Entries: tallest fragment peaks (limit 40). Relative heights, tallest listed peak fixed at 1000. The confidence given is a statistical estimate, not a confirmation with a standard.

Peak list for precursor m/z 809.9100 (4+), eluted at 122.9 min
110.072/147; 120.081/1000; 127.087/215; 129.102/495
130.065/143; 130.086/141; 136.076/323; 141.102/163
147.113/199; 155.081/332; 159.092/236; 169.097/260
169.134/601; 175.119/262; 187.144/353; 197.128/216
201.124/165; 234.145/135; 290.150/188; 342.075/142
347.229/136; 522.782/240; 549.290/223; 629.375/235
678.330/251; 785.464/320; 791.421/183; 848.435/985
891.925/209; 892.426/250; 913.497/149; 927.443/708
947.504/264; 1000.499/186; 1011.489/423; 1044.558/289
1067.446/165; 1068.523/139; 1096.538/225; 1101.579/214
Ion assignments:
127.087: int(GP-CO)
129.102: y1-H2O
130.086: y1-NH3
141.102: int(AP-CO)
147.113: y1
155.081: int(GP)
159.092: imm(W)
169.097: int(AP)
169.134: int(PV-CO)
197.128: int(PV)
201.124: int(LS)
234.145: y2
347.229: y3
522.782: y10 2+
549.290: y5
678.330: y6
791.421: y7
848.435: y8
891.925: b16 2+
892.426: b16 2+ isotope
927.443: b17 2+
947.504: y9
1011.489: b19 2+
1044.558: y10
1096.538: b21 2+
1101.579: y11
Proposed sequence: LGSWQEKEEDARPNAAAPALGPVGLESDLSK via the M+1 peak
Probability correct: 90%
Monoisotopic mass: 3234.6157 Da
Share of listed intensity explained: 67%
Backbone bonds with an ion: 13 of 30
Organism: Homo sapiens
Stretches of unproven order: L1-A16, P18-A19, S27-D28

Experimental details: Species of origin: Homo sapiens. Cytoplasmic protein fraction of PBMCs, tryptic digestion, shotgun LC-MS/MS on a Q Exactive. The sample: material: peripheral blood mononuclear cells; treatment: inflammatory stimulation; extract: cytoplasmic protein fraction; method: Q Exactive, shotgun LC-MS/MS. Cleavage enzyme: trypsin. Dissociation method: HCD.